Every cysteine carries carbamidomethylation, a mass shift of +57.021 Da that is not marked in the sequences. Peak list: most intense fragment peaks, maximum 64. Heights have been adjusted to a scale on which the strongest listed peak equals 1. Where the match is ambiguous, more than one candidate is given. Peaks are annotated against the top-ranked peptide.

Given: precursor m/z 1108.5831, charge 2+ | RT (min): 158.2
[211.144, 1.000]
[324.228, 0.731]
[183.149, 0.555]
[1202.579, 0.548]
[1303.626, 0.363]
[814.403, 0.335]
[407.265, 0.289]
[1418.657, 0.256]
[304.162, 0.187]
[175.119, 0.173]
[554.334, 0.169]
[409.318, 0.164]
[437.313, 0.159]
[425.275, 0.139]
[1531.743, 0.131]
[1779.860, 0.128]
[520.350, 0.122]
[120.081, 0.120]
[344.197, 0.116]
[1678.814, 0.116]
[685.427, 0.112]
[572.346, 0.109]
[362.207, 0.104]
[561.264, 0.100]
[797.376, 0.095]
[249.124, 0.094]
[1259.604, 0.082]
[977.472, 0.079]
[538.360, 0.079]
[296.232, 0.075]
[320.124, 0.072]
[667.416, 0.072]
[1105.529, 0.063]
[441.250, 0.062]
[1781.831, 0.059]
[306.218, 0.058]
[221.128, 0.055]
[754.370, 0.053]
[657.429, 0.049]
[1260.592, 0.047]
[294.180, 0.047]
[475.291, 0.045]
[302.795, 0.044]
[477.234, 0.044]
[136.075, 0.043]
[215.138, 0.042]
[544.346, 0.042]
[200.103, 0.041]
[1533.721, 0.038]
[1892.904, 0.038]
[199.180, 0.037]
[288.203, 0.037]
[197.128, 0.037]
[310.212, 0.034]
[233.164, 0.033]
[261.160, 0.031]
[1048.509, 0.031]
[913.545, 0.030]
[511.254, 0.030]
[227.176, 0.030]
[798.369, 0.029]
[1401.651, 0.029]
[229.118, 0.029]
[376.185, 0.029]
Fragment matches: 175.119 [y1], 304.162 [y2], 561.264 [y5], 814.403 [y8], 977.472 [y9], 1048.509 [y10], 1105.529 [y11], 1202.579 [y12], 1303.626 [y13], 1418.657 [y14], 1531.743 [y15], 1678.814 [y16], 1779.860 [y17], 211.144 [b2], 324.228 [b3], 437.313 [b4], 538.360 [b5], 685.427 [b6], 913.545 [b8], 797.376 [y8-NH3], 306.218 [b3-H2O], 520.350 [b5-H2O], 667.416 [b6-H2O], 183.149 [a2], 296.232 [a3], 409.318 [a4], 657.429 [a6], 197.128 [internal IT-H2O], 199.180 [internal II-CO], 215.138 [internal IT], 221.128 [internal TF-CO], 227.176 [internal II], 229.118 [internal ID], 233.164 [internal FI-CO], 249.124 [internal TF], 261.160 [internal FI], 344.197 [internal ITF-H2O], 362.207 [internal ITF], 376.185 [internal FID], 425.275 [internal PIIT], 475.291 [internal IITF], 477.234 [internal TFID], 511.254 [internal PGVGAE], 572.346 [internal PIITF], 120.081 [imm(F)], 136.075 [imm(Y)]
Match: LPIITFIDTPGAYPGVGAEER
Reliability: high, 99%
Alternatives: -
Intensity explained: 85%; Bond coverage: 15 of 20; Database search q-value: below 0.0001; Protein's organism: Proteus mirabilis; Observed mass: 2215.152 Da; Residues whose order the peaks leave open: L1-P2, P14-V16, G17-E19

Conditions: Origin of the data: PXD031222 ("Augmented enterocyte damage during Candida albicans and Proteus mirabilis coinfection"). Species listed for the study: Candida albicans and Proteus mirabilis HI4320. Experimental condition: strain: HI4320; medium: KBM cell culture medium; treatment: none (unconditioned medium); time: 5 h. The enzyme used for digestion was trypsin. Measured on Q Exactive HF.